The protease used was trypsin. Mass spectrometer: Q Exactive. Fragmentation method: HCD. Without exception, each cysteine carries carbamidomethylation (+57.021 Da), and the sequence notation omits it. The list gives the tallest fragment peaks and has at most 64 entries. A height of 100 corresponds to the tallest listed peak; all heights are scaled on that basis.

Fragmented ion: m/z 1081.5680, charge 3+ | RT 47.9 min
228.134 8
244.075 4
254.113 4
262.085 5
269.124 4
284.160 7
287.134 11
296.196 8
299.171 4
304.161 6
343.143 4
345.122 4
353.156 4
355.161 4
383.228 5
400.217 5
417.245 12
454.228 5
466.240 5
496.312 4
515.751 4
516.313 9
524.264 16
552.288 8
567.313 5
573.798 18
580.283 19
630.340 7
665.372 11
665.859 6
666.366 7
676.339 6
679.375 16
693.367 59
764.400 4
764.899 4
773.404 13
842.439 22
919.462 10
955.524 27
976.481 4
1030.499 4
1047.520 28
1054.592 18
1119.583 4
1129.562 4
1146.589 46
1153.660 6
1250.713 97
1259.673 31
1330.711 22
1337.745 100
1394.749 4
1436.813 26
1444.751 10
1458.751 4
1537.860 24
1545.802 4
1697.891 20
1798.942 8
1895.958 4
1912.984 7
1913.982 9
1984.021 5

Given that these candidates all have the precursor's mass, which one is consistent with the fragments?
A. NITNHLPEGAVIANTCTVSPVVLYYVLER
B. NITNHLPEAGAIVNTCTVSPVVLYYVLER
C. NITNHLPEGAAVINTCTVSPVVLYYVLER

Pick A, NITNHLPEGAVIANTCTVSPVVLYYVLER. How many b and y ions match? 32 for A, 26 for B and 27 for C.

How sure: near certain, 98%
Matched peaks: [(304.161, "y2 +ER"), (417.245, "y3 +L"), (516.313, "y4 +V"), (679.375, "y5 +Y"), (842.439, "y6 +Y"), (955.524, "y7 +L"), (1054.592, "y8 +V"), (1153.660, "y9 +V"), (1250.713, "y10 +P"), (1337.745, "y11 +S"), (1436.813, "y12 +V"), (1537.860, "y13 +T"), (1697.891, "y14 +C"), (1798.942, "y15 +T"), (1912.984, "y16 +N"), (1984.021, "y17 +A"), (228.134, "b2 +NI"), (580.283, "b5 +TNH"), (693.367, "b6 +L"), (919.462, "b8 +PE"), (976.481, "b9 +G"), (1047.520, "b10 +A"), (524.264, "b10²⁺"), (1146.589, "b11 +V"), (573.798, "b11²⁺"), (1259.673, "b12 +I"), (630.340, "b12²⁺"), (1330.711, "b13 +A"), (665.859, "b13²⁺"), (1444.751, "b14 +N"), (1545.802, "b15 +T"), (773.404, "b15²⁺"), (287.134, "y2-NH3"), (400.217, "y3-NH3"), (1895.958, "y16-NH3"), (676.339, "b6-NH3"), (1030.499, "b10-NH3"), (515.751, "b10-NH3²⁺"), (1129.562, "b11-NH3"), (764.400, "b15-H2O²⁺"), (552.288, "a5"), (665.372, "a6"), (244.075, "int(TC-H2O)"), (262.085, "int(TC)"), (284.160, "int(VSP)"), (296.196, "int(PVV)"), (299.171, "int(IAN)"), (353.156, "int(TNH)"), (355.161, "int(PEGA)"), (383.228, "int(VSPV)"), (454.228, "int(PEGAV)"), (466.240, "int(ITNH)"), (567.313, "int(PEGAVI)"), (666.366, "b13²⁺ 13C"), (764.899, "b15-H2O²⁺ 13C"), (1913.982, "y16 13C")]